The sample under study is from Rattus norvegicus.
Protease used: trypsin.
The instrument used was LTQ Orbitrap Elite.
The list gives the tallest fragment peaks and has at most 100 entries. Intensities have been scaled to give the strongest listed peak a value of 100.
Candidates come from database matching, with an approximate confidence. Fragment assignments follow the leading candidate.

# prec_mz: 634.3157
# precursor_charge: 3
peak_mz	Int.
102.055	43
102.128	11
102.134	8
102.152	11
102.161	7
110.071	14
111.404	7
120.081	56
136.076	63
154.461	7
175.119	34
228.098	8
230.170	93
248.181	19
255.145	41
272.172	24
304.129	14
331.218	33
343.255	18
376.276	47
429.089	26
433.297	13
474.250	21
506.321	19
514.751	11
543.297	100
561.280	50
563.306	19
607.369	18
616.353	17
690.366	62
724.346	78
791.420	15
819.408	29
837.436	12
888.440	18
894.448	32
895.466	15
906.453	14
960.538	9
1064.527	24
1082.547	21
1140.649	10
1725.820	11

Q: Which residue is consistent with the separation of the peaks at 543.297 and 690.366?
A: The spacing of 147.069 matches phenylalanine (F), whose residue mass is 147.068.

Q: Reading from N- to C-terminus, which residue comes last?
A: Arginine, R.

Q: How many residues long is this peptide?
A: Length: 15 residues.

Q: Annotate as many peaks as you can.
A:
y1 175.119
y2 272.172
y4 474.250
y5 561.280
y6 724.346
y7 837.436
y8 894.448
b1 331.218
b3 543.297
b4 690.366
b5 819.408
y2-NH3 255.145
b6-H2O 888.440
Imm-E 102.055
Imm-F 120.081
Imm-Y 136.076
cleaved tag 230.170

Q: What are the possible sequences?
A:
1. (+229.16)-TPDFESTGLYSAMPR | 0.99